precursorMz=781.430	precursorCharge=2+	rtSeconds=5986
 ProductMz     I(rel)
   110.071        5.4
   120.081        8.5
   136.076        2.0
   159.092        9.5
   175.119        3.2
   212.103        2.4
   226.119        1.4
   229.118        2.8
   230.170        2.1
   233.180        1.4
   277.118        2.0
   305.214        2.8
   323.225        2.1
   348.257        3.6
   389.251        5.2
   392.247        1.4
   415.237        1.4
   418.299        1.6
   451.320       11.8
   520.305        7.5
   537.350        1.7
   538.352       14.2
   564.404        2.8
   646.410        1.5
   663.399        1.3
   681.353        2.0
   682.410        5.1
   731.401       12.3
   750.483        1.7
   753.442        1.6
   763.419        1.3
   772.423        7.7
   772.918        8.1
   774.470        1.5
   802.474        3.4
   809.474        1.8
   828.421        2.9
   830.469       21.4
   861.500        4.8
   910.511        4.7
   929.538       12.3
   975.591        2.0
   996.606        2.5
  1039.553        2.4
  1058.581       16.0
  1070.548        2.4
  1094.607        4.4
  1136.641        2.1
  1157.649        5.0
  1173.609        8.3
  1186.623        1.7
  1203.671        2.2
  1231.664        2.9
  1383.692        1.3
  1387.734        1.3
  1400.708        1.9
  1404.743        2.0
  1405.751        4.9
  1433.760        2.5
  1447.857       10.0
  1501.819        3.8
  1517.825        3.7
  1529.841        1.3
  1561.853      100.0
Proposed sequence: not identified
Measured neutral mass: 1560.845 Da

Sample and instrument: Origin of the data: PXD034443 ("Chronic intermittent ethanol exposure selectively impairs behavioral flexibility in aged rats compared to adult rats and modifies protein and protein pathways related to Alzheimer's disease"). The sample was sourced from Rattus norvegicus. Sample details: material: hippocampus; time: aged (70 weeks old at start); tmt mix: ethanol gavage and water gavage rats; fraction: 11. For digestion, trypsin was used. Instrument used: Q Exactive HF.